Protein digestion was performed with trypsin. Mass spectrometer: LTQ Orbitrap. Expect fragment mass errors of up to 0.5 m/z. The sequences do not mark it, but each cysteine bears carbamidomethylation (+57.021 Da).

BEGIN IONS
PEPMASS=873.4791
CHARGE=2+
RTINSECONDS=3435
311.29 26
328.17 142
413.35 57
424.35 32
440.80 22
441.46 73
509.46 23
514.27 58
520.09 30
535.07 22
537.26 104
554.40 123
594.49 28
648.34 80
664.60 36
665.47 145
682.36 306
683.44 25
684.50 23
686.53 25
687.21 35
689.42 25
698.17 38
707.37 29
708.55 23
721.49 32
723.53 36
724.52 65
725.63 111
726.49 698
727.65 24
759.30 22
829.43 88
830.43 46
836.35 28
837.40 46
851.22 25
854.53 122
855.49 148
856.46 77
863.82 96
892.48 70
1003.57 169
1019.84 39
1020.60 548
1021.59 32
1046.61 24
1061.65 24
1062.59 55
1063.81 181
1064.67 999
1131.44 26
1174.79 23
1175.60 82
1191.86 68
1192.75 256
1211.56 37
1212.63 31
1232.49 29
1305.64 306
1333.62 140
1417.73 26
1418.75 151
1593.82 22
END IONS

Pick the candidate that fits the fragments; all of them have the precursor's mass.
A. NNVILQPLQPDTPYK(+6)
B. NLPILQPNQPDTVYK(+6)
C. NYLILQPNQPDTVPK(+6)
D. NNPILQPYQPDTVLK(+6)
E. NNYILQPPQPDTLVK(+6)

A. Matches (b and y ions) = 18 for A, 2 for B, 1 for C, 2 for D and 2 for E.

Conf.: firm, 99%
Peak annotations:
514.27 y4+
726.49 y6+
854.53 y7+
1064.67 y9+
1192.75 y10+
1305.64 y11+
1418.75 y12+
328.17 b3+
441.46 b4+
554.40 b5+
682.36 b6+
892.48 b8+
1020.60 b9+
1232.49 b11+
1333.62 b12+
1593.82 b14+
836.35 y7-H2O+
837.40 y7-NH3+
1046.61 y9-H2O+
1175.60 y10-NH3+
311.29 b3-NH3+
424.35 b4-NH3+
537.26 b5-NH3+
665.47 b6-NH3+
1003.57 b9-NH3+
683.44 b6+ isotope
727.65 y6+ isotope
1021.59 b9+ isotope